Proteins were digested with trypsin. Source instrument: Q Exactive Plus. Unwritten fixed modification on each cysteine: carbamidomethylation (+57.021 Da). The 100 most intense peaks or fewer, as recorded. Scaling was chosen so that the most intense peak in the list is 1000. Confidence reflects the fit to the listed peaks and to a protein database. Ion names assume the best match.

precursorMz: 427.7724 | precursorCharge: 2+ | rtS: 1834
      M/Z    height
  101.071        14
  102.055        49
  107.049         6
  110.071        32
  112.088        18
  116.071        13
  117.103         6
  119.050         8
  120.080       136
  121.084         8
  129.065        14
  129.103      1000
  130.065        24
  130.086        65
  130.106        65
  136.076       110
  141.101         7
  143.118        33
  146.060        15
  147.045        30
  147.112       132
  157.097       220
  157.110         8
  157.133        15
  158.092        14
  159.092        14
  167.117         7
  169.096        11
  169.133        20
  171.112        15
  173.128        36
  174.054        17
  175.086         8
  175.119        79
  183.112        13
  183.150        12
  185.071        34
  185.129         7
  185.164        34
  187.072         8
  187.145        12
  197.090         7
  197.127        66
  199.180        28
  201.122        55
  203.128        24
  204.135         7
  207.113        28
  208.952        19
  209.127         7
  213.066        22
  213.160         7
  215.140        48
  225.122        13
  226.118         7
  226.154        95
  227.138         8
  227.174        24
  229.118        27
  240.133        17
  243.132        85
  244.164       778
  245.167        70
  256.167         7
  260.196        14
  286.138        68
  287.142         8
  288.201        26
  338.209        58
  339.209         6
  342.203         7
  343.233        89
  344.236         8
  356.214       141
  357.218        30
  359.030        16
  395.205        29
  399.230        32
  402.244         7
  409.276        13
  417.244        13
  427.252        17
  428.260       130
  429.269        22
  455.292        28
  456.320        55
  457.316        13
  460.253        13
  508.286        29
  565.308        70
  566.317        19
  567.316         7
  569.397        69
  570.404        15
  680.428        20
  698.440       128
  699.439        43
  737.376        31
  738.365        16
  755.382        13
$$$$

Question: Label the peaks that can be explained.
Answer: 147.112 = y1, 244.164 = y2, 343.233 = y3, 456.320 = y4, 569.397 = y5, 698.440 = y6, 157.097 = b2, 286.138 = b3, 130.086 = y1-NH3, 226.154 = y2-H2O, 227.138 = y2-NH3, 680.428 = y6-H2O, 129.103 = a2, 169.133 = internal VP-CO, 185.164 = internal LV-CO, 197.127 = internal VP, 199.180 = internal IL-CO, 201.122 = internal VE-CO, 213.160 = internal LV, 215.140 = internal EI-CO, 225.122 = internal EI-H2O, 227.174 = internal IL, 229.118 = internal VE, 243.132 = internal EI, 342.203 = internal VEI, 356.214 = internal EIL, 102.055 = immonium E, 130.106 = a2 isotope, 245.167 = y2 isotope, 287.142 = b3 isotope, 344.236 = y3 isotope, 357.218 = internal EIL isotope, 570.404 = y5 isotope, 699.439 = y6 isotope

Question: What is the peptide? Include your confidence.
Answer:
1) GVEILVPK, 99%

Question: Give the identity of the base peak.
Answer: Peak m/z 129.103 -> a2: the first 2 residues (GV), charge 1+, minus CO.

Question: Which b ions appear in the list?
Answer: b2 and b3.

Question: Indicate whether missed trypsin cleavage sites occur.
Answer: Missed sites: 0.